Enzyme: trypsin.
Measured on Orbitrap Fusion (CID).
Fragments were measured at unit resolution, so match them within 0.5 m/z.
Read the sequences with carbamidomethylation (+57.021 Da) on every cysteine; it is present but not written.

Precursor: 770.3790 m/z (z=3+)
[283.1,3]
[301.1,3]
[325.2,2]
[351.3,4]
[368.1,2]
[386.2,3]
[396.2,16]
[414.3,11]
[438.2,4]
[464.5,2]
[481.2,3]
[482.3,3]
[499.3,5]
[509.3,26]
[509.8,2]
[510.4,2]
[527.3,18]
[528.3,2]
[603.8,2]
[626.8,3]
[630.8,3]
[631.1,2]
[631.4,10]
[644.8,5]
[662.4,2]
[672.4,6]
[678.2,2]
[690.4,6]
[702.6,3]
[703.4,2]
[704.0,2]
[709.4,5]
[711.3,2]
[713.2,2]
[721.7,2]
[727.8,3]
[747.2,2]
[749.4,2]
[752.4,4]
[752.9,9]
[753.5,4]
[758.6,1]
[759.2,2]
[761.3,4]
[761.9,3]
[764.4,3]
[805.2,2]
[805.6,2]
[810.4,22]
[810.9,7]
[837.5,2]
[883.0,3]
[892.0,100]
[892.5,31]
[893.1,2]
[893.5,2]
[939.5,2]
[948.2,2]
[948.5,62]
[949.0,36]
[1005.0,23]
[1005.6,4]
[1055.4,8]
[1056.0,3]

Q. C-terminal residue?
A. Lysine (K)

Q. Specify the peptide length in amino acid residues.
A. It has 21 residues.

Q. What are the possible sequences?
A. AGATLLYDSEPVSEEKETELK
Probability correct: 0.99
Other candidates: nothing close

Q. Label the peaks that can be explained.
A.
| m/z | ion |
|---|---|
| 892.0 | y15^2 |
| 948.5 | y16^2 |
| 892.5 | b9 |
| 509.3 | b6-H2O |
| 1005.0 | y17^2 |
| 810.4 | y14^2 |
| 527.3 | b6 |
| 396.2 | b5-H2O |
| 414.3 | b5 |
| 752.9 | y13^2 |
| 1055.4 | y18^2 |
| 690.4 | b7 |
| 672.4 | b7-H2O |
| 644.8 | y11^2 |
| 499.3 | a6 |
| 709.4 | y12^2 |
| 1005.6 | y8 |
| 386.2 | a5 |
| 528.3 | b6 M+1 |

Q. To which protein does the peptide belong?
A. p-aminobenzoic acid synthase (AB1Y20_006223, A0AB34J4L0), residues 517 to 537.

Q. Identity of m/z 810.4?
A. The ion observed at m/z 810.4 is y14^2. It represents the last 14 residues (DSEPVSEEKETELK), charge 2+.

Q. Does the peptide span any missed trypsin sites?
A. The enzyme failed to cut after K16, giving a count of 1.

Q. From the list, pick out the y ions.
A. y8, y11, y12, y13, y14, y15, y16, y17 and y18.